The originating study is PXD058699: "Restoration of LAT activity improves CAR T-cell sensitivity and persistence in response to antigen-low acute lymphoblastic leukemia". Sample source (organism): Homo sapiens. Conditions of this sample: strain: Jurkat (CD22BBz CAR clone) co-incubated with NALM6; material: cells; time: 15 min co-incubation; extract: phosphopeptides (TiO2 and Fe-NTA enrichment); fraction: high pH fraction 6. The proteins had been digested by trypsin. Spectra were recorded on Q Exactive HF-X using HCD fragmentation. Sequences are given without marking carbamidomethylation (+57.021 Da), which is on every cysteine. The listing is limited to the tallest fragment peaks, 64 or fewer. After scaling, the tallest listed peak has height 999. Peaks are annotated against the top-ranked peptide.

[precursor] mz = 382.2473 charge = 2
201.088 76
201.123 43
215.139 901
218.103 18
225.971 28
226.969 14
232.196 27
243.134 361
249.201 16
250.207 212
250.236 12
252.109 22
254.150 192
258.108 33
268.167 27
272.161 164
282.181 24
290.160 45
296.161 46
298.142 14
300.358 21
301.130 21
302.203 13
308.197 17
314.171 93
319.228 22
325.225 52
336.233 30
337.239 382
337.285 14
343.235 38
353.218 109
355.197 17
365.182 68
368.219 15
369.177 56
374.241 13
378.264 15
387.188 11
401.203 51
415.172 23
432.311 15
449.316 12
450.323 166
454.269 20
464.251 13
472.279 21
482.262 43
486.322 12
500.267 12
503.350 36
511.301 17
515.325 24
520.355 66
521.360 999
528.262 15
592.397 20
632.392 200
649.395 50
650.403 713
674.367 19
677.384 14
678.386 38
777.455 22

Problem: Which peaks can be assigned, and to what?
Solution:
y2: 250.21
y3: 337.24
y4: 450.32
y5: 521.36
y6: 650.40
b2: 243.13
b3: 314.17
y2-H2O: 232.20
y3-H2O: 319.23
y4-H2O: 432.31
y5-H2O: 503.35
y6-H2O: 632.39
b3-H2O: 296.16
a2: 215.14
int(EA): 201.09
int(LS): 201.12
int(ALS-H2O): 254.15
int(ALS): 272.16
int(EALS): 401.20

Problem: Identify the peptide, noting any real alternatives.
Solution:
1. LEALSVK(+4.03), probability 99%

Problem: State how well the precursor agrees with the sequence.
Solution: The m/z calculates to 382.2467, so the error is +1.5 ppm.